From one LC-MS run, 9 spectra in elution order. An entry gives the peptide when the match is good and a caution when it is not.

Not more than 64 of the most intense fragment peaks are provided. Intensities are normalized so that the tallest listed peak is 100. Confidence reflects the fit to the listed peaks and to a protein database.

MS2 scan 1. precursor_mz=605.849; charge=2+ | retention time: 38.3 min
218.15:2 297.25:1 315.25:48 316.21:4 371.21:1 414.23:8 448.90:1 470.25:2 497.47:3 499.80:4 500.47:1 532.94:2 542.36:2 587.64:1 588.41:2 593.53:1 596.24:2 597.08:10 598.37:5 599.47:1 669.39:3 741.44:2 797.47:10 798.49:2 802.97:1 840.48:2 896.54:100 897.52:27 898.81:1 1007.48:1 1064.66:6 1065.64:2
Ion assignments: y2 at 218.15, y3 at 315.25, y4 at 414.23, y5 at 542.36, b3 at 371.21, b4 at 470.25, b6 at 598.37, b7 at 669.39, b8 at 797.47, b9 at 896.54, b10^2 at 497.47, b11 at 1064.66, b11^2 at 532.94, y6-17 at 596.24, prec-18^2 at 597.08, b6+i at 599.47, b8+i at 798.49, b9+i at 897.52, b11+i at 1065.64
Candidate: RLTVGAAQVPAQ (very high)
Species: Homo sapiens
Precursor neutral mass: 1209.683 Da
Termini: one end was not made by the enzyme

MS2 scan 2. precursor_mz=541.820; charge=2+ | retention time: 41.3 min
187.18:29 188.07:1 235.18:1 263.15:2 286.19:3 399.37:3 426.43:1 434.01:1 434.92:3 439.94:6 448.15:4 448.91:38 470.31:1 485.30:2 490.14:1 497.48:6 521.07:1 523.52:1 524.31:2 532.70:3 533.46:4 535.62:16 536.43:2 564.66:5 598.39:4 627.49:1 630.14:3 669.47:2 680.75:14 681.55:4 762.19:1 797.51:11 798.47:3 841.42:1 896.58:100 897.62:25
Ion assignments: y2 at 187.18, y3 at 286.19, y5 at 485.30, b4 at 470.31, b6 at 598.39, b7 at 669.47, b8 at 797.51, b8^2 at 399.37, b9 at 896.58, b9^2 at 448.91, b10^2 at 497.48, b8+i at 798.47, b9+i at 897.62
Candidate: RLTVGAAQVPA (very high)
Species: Homo sapiens
Precursor neutral mass: 1081.625 Da
Termini: one end was not made by the enzyme

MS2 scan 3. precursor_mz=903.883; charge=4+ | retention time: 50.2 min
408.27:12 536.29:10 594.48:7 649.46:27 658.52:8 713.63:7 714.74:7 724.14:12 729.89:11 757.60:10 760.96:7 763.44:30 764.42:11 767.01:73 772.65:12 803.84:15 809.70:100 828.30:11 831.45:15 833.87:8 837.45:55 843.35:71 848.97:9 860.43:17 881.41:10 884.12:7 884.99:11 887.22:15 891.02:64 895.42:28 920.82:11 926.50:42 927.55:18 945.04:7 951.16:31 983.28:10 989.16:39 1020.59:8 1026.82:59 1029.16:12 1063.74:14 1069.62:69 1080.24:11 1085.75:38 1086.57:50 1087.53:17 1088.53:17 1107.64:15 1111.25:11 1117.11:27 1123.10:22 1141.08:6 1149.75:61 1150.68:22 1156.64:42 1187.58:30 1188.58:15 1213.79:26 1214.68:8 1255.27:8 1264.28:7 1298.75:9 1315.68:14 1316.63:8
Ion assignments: y4 at 408.27, y5 at 536.29, y6 at 649.46, y7 at 763.44, y8 at 926.50, y9 at 1086.57, y10 at 1187.58, y10^2 at 594.48, y11 at 1315.68, y11^2 at 658.52, b16^2 at 1029.16, b17^2 at 1085.75, b17^3 at 724.14, b18^2 at 1149.75, b18^3 at 767.01, b19^2 at 1213.79, b19^3 at 809.70, b20^2 at 1264.28, b20^3 at 843.35, b24^3 at 1026.82, b20-18^2 at 1255.27, y7+i at 764.42, y8+i at 927.55, y9+i at 1087.53, y10+i at 1188.58, y11+i at 1316.63
Candidate: SC(+57.02)QDINEC(+57.02)EHRN(+0.98)HTC(+57.02)NLQQTC(+57.02)YNLQGGFK (very low) / SC(+57.02)QDIN(+0.98)EC(+57.02)EHRNHTC(+57.02)NLQQTC(+57.02)YNLQGGFK (very low) / SC(+57.02)QDINEC(+57.02)EHRNHTC(+57.02)N(+0.98)LQQTC(+57.02)YNLQGGFK (very low) / SC(+57.02)Q(+0.98)DINEC(+57.02)EHRNHTC(+57.02)NLQQTC(+57.02)YNLQGGFK (very low)
The doubt is over which residue is modified.
Precursor neutral mass: 3611.503 Da

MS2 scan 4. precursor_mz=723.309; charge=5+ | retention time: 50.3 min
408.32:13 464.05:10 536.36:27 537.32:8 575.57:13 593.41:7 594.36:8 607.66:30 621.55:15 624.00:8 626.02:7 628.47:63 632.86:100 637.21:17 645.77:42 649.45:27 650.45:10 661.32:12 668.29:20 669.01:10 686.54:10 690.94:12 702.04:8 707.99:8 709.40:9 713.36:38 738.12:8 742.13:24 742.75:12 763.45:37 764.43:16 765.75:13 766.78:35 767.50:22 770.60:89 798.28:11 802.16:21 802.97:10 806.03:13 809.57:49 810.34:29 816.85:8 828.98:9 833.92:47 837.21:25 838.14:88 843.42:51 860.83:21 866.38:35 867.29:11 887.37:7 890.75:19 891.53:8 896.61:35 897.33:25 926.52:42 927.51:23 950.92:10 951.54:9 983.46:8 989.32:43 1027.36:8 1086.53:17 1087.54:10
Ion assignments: y4 at 408.32, y5 at 536.36, y6 at 649.45, y7 at 763.45, y8 at 926.52, y9 at 1086.53, y10^2 at 594.36, y17^3 at 690.94, b18^3 at 766.78, b19^3 at 809.57, b20^3 at 843.42, b21^3 at 896.61, y5+i at 537.32, y6+i at 650.45, y7+i at 764.43, y8+i at 927.51, y9+i at 1087.54
Candidate: SC(+57.02)QDINEC(+57.02)EHRNHTC(+57.02)N(+0.98)LQQTC(+57.02)YNLQGGFK (very low) / SC(+57.02)QDINEC(+57.02)EHRN(+0.98)HTC(+57.02)NLQQTC(+57.02)YNLQGGFK (very low) / SC(+57.02)QDINEC(+57.02)EHRNHTC(+57.02)NLQ(+0.98)QTC(+57.02)YNLQGGFK (very low) / SC(+57.02)QDIN(+0.98)EC(+57.02)EHRNHTC(+57.02)NLQQTC(+57.02)YNLQGGFK (very low)
The doubt is over which residue is modified.
Precursor neutral mass: 3611.509 Da

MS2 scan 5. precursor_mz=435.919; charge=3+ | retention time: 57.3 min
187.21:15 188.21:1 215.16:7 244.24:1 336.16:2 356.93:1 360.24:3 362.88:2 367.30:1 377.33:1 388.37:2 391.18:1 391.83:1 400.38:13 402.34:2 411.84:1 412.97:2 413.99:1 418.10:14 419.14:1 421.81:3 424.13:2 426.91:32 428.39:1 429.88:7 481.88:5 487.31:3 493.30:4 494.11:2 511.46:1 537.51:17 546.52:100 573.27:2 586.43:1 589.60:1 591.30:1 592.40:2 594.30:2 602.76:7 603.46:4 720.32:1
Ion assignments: y4 at 487.31, y8^2 at 481.88, y9^2 at 546.52, y10^2 at 602.76, b2 at 215.16, b5 at 573.27, y9-18^2 at 537.51, a2 at 187.21
Candidate: TLENDFVVLKK (very high)
Species: Homo sapiens
Precursor neutral mass: 1304.735 Da
Termini: one end was not made by the enzyme

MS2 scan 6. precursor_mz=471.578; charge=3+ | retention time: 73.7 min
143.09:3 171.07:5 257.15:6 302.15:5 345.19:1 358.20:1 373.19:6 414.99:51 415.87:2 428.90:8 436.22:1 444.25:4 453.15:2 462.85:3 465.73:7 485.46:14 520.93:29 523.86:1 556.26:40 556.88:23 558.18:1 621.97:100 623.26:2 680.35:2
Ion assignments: y7^2 at 428.90, y8^2 at 485.46, y9^2 at 520.93, y10^2 at 556.26, y11^2 at 621.97, y11^3 at 414.99, b2 at 171.07, b3 at 302.15, b4 at 373.19, a2 at 143.09, prec-18^3 at 465.73
Candidate: GLMAALC(+57.02)PHKFPA (high)
Species: Homo sapiens
Precursor neutral mass: 1411.712 Da
Termini: one end was not made by the enzyme

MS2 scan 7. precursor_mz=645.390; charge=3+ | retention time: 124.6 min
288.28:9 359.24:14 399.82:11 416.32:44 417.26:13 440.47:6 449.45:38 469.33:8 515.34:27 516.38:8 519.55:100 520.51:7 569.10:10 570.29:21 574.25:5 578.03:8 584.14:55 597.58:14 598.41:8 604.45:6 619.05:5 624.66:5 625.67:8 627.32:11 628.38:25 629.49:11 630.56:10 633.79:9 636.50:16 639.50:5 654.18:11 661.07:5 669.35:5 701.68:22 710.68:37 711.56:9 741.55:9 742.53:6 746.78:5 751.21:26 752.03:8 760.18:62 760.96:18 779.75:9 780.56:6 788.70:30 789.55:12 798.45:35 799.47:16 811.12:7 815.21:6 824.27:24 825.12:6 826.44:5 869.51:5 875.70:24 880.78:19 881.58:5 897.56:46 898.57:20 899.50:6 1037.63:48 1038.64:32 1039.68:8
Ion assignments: y2 at 288.28, y3 at 359.24, y4 at 416.32, y5 at 515.34, y6 at 628.38, y7 at 741.55, y8 at 869.51, y10 at 1037.63, y10^2 at 519.55, y11^2 at 569.10, b7 at 669.35, b8 at 798.45, b8^2 at 399.82, b9 at 897.56, b9^2 at 449.45, b12^2 at 597.58, b13^2 at 654.18, b14^2 at 710.68, b15^2 at 760.18, b16^2 at 788.70, b17^2 or y17-18^2 at 824.27, b18^2 or y18-18^2 at 880.78, prec-18^3 at 639.50, y4+i at 417.26, y5+i at 516.38, y6+i at 629.49, b8+i at 799.47, b9+i at 898.57, y10+i at 1038.64
Candidate: RLTVGAAQ(+0.98)VPAQLLVGALR (very high)
Species: Homo sapiens
Precursor neutral mass: 1933.148 Da

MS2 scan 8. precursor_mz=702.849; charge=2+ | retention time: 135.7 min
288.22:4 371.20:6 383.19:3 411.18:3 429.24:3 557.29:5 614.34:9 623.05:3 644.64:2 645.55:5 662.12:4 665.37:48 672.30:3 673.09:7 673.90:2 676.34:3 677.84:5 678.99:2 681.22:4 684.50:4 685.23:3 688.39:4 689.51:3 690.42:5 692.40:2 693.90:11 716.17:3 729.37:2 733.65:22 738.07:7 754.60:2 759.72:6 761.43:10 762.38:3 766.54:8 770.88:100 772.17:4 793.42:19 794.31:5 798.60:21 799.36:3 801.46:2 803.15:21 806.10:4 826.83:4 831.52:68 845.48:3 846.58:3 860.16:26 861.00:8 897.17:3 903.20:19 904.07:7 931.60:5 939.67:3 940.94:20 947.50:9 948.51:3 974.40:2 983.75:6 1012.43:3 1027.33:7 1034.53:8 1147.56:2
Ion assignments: y4 at 557.29, y5 at 614.34, y6 at 761.43, y7 at 947.50, y8 at 1034.53, y9 at 1147.56, b3 at 371.20, prec-18^2 at 693.90, y6+i at 762.38, y7+i at 948.51
Candidate: C(+57.02)PLSWFGPWVR (moderate)
Precursor neutral mass: 1403.683 Da

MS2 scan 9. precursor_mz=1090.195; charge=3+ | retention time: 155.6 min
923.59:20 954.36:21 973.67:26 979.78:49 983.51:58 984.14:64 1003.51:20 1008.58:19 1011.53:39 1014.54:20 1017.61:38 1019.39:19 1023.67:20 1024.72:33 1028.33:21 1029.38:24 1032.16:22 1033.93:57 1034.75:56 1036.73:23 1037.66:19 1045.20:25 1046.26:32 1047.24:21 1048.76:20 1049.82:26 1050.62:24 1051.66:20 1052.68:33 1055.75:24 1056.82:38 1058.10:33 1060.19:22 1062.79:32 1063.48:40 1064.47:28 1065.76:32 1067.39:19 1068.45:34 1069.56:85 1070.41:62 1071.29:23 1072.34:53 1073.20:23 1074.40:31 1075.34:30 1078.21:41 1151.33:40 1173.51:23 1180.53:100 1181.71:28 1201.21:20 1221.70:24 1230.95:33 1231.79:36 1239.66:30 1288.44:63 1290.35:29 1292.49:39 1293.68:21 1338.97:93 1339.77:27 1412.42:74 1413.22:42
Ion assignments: y7 at 954.36, y10 at 1292.49, y17^2 at 983.51, y18^2 at 1033.93, y19^2 at 1069.56, y20^2 at 1151.33, y21^2 at 1230.95, y22^2 at 1288.44, y23^2 at 1338.97, y24^2 at 1412.42, y10+i at 1293.68
Candidate: FALLM(+15.99)TNC(+57.02)YATPSSN(+0.98)ATDPLKYFIIQDR at M+1 (moderate) / FALLM(+15.99)TN(+0.98)C(+57.02)YATPSSN(+0.98)ATDPLKYFIIQDR (very low)
A deamidated peptide is hard to tell from a heavier isotope of the unmodified one.
Species: Homo sapiens
Precursor neutral mass: 3267.563 Da (M+1 peak)

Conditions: Sampled organism(s): Homo sapiens. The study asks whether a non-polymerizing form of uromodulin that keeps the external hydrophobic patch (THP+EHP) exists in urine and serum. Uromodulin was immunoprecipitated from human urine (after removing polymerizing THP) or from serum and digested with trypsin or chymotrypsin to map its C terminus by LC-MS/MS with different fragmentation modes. Experimental condition: method: Orbitrap Fusion Lumos, trypsin digest, CID. Protein digestion was performed with trypsin. Fragmentation type: CID. Fragment m/z values are accurate only to about 0.5.